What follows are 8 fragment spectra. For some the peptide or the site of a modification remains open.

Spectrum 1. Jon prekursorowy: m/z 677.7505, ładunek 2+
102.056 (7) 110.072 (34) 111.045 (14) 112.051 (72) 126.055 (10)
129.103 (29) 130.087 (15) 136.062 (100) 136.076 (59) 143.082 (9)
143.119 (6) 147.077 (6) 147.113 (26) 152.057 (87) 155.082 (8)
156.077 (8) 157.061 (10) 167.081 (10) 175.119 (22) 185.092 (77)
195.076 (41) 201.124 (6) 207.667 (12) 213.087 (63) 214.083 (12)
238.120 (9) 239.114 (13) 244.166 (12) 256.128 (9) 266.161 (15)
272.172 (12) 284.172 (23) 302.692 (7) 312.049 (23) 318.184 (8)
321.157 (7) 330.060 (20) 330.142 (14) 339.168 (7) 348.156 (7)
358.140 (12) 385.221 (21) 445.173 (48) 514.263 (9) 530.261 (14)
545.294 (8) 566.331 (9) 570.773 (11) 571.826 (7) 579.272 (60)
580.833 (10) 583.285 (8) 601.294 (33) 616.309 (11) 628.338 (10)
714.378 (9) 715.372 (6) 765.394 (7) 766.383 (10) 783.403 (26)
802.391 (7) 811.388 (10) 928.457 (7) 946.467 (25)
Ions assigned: 102.06 (immonium E), 110.07 (immonium H), 129.10 (y1-H2O), 130.09 (y1-NH3), 136.08 (immonium Y), 147.11 (y1), 213.09 (b2-H3PO4), 266.16 (y2-H2O), 284.17 (y2), 385.22 (y3), 514.26 (y4), 583.29 (y5-H2O), 601.29 (y5), 714.38 (y6), 783.40 (y7-H3PO4), 946.47 (y8-H3PO4)
Ranked matches: {"(ac)-S(ph)TYS(ph)LSETHK": "leaning, 65%", "(ac)-ST(ph)YS(ph)LSETHK": "doubtful, 30%"}
Protein: Serine hydroxymethyltransferase, cytosolic (for, P34898)
Protein's organism: Neurospora crassa

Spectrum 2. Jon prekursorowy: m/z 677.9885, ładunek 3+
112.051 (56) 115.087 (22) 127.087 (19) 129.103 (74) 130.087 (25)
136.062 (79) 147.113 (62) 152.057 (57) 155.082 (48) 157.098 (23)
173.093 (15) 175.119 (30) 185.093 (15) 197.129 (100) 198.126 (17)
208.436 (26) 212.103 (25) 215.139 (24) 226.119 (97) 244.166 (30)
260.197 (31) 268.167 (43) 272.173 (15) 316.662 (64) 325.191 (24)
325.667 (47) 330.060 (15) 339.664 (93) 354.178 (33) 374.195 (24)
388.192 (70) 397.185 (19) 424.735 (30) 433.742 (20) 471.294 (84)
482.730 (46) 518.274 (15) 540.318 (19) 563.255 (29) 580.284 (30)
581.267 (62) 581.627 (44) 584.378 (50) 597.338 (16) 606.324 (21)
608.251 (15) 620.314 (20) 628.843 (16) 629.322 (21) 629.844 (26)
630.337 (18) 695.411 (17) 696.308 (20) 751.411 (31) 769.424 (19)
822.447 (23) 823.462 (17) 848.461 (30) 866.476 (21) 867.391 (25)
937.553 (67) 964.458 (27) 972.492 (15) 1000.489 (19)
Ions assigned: 129.10 (y1-H2O), 130.09 (y1-NH3), 147.11 (y1), 197.13 (b2-H2O), 215.14 (b2), 226.12 (internal APG), 260.20 (y2), 268.17 (b3-H2O), 397.19 (internal PGAGN), 433.74 (y9-H3PO4^2), 471.29 (y4), 482.73 (y9^2), 540.32 (y5-H3PO4), 581.27 (y12-H2O^2), 769.42 (y8-H3PO4), 866.48 (y9-H3PO4), 867.39 (y8), 964.46 (y9)
Ranked matches: {"LTAPGAGNGGGGASPGATS(ph)PNLK": "fairly confident, 85%", "none of these": "doubtful, 15%"}
Protein: Dynactin, 150 kDa isoform (ro-3, Q01397)
Protein's organism: Neurospora crassa

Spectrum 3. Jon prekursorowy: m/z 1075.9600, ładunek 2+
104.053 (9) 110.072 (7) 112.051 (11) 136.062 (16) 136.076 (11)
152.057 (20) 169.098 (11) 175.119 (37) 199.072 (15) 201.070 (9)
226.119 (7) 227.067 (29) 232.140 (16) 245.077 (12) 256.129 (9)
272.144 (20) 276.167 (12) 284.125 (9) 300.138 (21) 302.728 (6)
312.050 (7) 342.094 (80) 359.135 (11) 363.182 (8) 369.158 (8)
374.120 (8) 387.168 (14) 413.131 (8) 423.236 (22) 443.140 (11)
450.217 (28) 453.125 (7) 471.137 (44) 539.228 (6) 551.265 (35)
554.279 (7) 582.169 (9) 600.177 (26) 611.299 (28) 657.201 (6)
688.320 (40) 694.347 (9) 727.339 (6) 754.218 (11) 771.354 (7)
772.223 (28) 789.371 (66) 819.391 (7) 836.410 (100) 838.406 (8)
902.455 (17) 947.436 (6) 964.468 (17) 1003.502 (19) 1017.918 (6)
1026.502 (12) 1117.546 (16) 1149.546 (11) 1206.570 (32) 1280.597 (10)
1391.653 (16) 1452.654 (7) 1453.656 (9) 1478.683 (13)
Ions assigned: 104.05 (immonium M), 175.12 (y1), 201.07 (b2-H2O), 276.17 (y2), 300.14 (b3-H2O), 387.17 (b4-H3PO4), 423.24 (y3), 554.28 (y4), 611.30 (y5), 819.39 (y7-NH3), 836.41 (y7), 947.44 (y8-NH3), 964.47 (y8), 1149.55 (y10), 1206.57 (y11), 1391.65 (y13), 1478.68 (y14)
Ranked matches: {"MSVS(ph)STSGQGGQQPQGMFTR": "doubtful, 35%", "MS(ph)VSSTSGQGGQQPQGMFTR": "doubtful, 30%", "MSVSS(ph)TSGQGGQQPQGMFTR": "doubtful, 15%", "MSVSST(ph)SGQGGQQPQGMFTR": "doubtful, 10%"}
Protein: Velvet domain-containing protein (NCU02775, Q7SE19)
Protein's organism: Neurospora crassa

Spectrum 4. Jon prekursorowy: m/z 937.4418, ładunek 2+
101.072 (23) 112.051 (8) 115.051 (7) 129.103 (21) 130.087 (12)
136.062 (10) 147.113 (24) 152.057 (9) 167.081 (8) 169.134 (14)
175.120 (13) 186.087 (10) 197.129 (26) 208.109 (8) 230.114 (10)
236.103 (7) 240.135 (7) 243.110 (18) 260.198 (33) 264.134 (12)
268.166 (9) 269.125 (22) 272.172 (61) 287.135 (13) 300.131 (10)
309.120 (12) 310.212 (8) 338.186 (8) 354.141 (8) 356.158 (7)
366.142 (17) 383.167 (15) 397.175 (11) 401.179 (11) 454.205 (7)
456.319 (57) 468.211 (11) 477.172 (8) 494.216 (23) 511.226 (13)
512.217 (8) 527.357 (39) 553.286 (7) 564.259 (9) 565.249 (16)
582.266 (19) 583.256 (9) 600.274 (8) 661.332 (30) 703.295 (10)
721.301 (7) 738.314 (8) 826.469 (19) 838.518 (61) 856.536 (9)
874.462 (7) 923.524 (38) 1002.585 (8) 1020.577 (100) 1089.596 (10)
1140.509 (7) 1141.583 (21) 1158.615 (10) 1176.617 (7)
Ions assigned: 101.07 (immonium Q), 115.05 (b2), 129.10 (y1-H2O), 130.09 (y1-NH3), 147.11 (y1), 169.13 (internal PV-CO), 186.09 (internal GQ), 197.13 (internal PV), 230.11 (internal TQ), 243.11 (b3), 260.20 (y2), 268.17 (internal APV), 269.13 (internal QGT-H2O), 287.14 (internal QGT), 300.13 (b4), 310.21 (internal PVI), 383.17 (b5-H2O), 397.18 (internal PPSD), 401.18 (b5), 456.32 (y4), 468.21 (internal PPSDA), 511.23 (b6-H2O), 512.22 (b6-NH3), 527.36 (y5), 582.27 (b7-H2O), 600.27 (b7), 826.47 (y8), 923.52 (y9), 1020.58 (y10), 1089.60 (y11-H3PO4)
Ranked matches: {"GGQGTQASS(ph)PPPSDAPVIK": "fairly confident, 85%", "GGQGTQAS(ph)SPPPSDAPVIK": "doubtful, 15%"}
Protein: AMP-activated protein kinase glycogen-binding domain-containing protein (NCU06247, Q7SBR0)
Protein's organism: Neurospora crassa

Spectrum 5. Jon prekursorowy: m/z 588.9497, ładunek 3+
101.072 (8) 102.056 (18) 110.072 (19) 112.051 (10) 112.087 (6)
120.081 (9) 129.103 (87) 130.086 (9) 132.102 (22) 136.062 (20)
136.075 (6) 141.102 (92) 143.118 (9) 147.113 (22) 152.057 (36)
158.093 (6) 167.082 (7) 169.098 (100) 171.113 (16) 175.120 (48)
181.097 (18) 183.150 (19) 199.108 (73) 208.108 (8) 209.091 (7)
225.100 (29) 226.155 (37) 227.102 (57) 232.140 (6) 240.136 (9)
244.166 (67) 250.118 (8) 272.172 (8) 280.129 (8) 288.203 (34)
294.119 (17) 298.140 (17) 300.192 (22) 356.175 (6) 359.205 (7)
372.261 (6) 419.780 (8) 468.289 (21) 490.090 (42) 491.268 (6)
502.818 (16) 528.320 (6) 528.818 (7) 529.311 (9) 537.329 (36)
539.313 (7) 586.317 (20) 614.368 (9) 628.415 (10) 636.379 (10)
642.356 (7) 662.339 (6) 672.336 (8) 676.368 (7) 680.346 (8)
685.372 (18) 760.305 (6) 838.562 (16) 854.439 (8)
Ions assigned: 101.07 (immonium Q), 102.06 (immonium E), 129.10 (y1-H2O), 130.09 (y1-NH3), 141.10 (a2), 147.11 (y1), 169.10 (b2), 226.16 (y2-H2O), 244.17 (y2), 280.13 (b3-H2O), 298.14 (b3), 372.26 (y3), 419.78 (y7^2), 502.82 (y9-H3PO4^2), 586.32 (y10-H3PO4^2), 628.42 (y5), 685.37 (y12-H3PO4^2)
Ranked matches: {"APEPTS(ph)PS(ph)PIKQKPK": "confident, 98%"}
Protein: RanBD1 domain-containing protein (NCU06644, Q1K6W4)
Protein's organism: Neurospora crassa

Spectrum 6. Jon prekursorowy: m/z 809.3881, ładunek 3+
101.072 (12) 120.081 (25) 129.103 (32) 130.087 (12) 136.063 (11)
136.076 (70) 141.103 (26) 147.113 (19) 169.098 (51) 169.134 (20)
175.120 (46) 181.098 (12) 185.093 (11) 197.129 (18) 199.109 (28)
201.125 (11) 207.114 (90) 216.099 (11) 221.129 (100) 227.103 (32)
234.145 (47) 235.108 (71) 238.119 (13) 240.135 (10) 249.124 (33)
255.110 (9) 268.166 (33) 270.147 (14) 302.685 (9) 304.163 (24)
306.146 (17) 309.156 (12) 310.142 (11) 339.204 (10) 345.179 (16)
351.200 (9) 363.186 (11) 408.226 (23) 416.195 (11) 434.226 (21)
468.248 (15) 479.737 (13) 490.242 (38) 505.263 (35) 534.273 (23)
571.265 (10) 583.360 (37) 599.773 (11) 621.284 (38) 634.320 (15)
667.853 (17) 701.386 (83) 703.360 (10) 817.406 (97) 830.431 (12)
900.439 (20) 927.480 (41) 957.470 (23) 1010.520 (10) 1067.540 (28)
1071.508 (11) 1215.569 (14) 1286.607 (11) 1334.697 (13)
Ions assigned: 120.08 (immonium F), 129.10 (y1-H2O), 130.09 (y1-NH3), 147.11 (y1), 216.10 (internal GAS), 221.13 (a2), 234.15 (y2), 249.12 (b2), 268.17 (internal PAV), 270.15 (internal TPA), 306.15 (b3), 339.20 (internal PVAA), 345.18 (y3-H2O), 351.20 (y7^2), 363.19 (y3), 416.20 (b5-H2O), 434.23 (y4), 468.25 (internal PVAAE), 505.26 (y5), 534.27 (y11-H3PO4^2), 667.85 (y14-H3PO4^2), 701.39 (y7), 830.43 (y8), 927.48 (y9), 1010.52 (y10-H3PO4), 1067.54 (y11-H3PO4), 1334.70 (y14-H3PO4)
Ranked matches: {"TFGGASSLATTPAVGT(ph)PEPVAAESK": "confident, 99%"}
Protein: RanBD1 domain-containing protein (NCU06644, Q1K6W4)
Protein's organism: Neurospora crassa

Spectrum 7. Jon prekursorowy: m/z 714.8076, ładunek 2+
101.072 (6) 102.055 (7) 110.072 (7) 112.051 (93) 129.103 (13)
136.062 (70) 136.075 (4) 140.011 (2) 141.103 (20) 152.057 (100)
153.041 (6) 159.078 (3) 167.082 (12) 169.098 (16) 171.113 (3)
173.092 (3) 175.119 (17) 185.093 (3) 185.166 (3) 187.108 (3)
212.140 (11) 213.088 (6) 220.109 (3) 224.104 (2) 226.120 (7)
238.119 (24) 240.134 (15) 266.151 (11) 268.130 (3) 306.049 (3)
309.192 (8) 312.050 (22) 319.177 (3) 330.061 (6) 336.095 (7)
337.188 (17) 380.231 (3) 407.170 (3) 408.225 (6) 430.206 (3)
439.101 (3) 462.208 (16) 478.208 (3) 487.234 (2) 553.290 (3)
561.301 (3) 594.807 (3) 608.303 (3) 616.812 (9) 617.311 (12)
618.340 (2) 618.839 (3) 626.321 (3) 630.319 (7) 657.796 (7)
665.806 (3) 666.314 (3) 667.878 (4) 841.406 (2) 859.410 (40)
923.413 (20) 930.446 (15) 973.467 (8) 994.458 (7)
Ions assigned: 141.10 (a2), 169.10 (b2), 175.12 (y1), 238.12 (b3-H3PO4), 336.10 (b3), 337.19 (b4-H3PO4), 408.23 (b5-H3PO4), 462.21 (y8^2), 665.81 (precursor-H3PO4^2), 666.31 (precursor-H3PO4^2 isotope), 859.41 (y8-CH4SO), 923.41 (y8), 930.45 (y9-CH4SO), 994.46 (y9)
Ranked matches: {"APS(ph)VAPTNM(ox)TGMR": "leaning, 70%", "APS(ph)VAPTNMTGM(ox)R": "doubtful, 15%"}
Protein: Chitin synthase A (NCU04350, Q7RX26)
Protein's organism: Neurospora crassa

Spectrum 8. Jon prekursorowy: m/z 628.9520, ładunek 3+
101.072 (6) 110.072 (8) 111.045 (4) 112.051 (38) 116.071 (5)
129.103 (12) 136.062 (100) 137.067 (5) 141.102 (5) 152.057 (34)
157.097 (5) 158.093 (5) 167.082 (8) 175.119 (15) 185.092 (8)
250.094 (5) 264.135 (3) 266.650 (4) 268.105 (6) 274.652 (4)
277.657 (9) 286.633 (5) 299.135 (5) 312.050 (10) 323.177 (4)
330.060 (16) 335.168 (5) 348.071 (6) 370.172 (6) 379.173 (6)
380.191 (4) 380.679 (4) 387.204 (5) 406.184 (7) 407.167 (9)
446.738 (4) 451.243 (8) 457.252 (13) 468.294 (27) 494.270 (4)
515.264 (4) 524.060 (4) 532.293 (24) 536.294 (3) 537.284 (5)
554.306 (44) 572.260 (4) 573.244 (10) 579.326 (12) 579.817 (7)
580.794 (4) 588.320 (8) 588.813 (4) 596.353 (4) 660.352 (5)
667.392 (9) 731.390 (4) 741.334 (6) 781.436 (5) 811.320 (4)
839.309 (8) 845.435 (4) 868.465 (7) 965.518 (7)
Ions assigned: 101.07 (a1), 110.07 (immonium H), 158.09 (y1-NH3), 175.12 (y1), 266.65 (y4^2), 406.18 (b4-H2O), 407.17 (b4-NH3), 468.29 (y4-CH4SO), 515.26 (y9^2), 532.29 (y4), 596.35 (y5-CH4SO), 660.35 (y5), 667.39 (y6-CH4SO), 731.39 (y6), 781.44 (y7-CH4SO), 839.31 (b8-NH3), 845.44 (y7), 868.47 (y8-CH4SO), 965.52 (y9-CH4SO)
Ranked matches: {"QTGHPS(ph)PAPSNAQPM(ox)IR": "fairly confident, 85%", "none of these": "doubtful, 15%"}
Protein: General negative regulator of transcription subunit 4 (NCU04073, Q7RZE6)
Protein's organism: Neurospora crassa

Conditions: The sample analysed here came from Neurospora crassa. The proteins were cleaved with trypsin. These spectra were measured on Q Exactive.